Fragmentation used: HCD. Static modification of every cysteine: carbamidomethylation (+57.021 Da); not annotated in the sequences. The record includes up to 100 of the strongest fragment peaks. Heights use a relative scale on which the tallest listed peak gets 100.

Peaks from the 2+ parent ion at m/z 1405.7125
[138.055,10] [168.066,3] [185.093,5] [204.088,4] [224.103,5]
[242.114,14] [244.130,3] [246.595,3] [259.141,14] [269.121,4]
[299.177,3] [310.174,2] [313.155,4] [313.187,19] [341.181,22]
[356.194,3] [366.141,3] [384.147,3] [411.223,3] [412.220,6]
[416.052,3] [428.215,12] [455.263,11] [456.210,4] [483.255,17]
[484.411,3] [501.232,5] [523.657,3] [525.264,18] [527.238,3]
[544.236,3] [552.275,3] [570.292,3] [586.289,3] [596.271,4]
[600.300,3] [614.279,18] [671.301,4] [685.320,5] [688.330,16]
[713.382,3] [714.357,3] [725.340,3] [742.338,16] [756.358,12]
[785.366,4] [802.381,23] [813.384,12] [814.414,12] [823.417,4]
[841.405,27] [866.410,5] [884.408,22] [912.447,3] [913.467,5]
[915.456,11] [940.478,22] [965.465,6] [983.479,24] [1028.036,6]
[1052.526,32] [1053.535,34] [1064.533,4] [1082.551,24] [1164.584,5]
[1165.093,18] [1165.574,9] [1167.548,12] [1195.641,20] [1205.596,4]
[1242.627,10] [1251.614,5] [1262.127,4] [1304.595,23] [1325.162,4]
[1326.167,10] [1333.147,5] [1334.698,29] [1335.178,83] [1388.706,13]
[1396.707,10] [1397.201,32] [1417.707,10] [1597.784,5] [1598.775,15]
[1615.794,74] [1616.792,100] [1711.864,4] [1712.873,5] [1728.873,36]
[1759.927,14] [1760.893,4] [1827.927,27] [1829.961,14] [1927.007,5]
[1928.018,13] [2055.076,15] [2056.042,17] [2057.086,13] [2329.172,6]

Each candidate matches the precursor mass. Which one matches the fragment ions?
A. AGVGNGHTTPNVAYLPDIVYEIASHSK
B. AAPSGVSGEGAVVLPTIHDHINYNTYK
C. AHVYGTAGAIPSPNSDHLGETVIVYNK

Option B. Matched ions (b and y): 0 for A, 27 for B and 0 for C.

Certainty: 0.99
Fragment matches: y13 isotope (1616.792), y13 (1615.794), y14 (1728.873), b22-NH3^2+ (1053.535), y8 (1052.526), precursor-NH3^2+ (1397.201), y25^2+ (1334.698), y15 (1827.927), b12 (983.479), b13 (1082.551), y6 (802.381), y10 (1304.595), internal PSGV (341.181), b11 (884.408), b14 (1195.641), y4 (525.264), b6 (483.255), y5 (688.330), y13-NH3 (1598.775), y18 (2055.076), internal PSG (242.114), y9 (1167.548), internal PSGVS (428.215), b9 (756.358), b10 (813.384), y7 (915.456), a6 (455.263), y25-NH3^2+ (1326.167), y11 (1417.707), precursor-H2O^2+ (1396.707), y23^2+ (1242.627), b12-H2O (965.465), y18^2+ (1028.036), y14-NH3 isotope (1712.873), internal PSG-H2O (224.103), y21^2+ (1164.584), b11-H2O (866.410), internal PS (185.093), y13-H2O (1597.784), y16 (1927.007), y14-NH3 (1711.864), y5-NH3 (671.301), b13-H2O (1064.533), y22-NH3^2+ (1205.596), y3 (411.223), b7 (570.292), b7-H2O (552.275), internal SGV (244.130), y2 (310.174)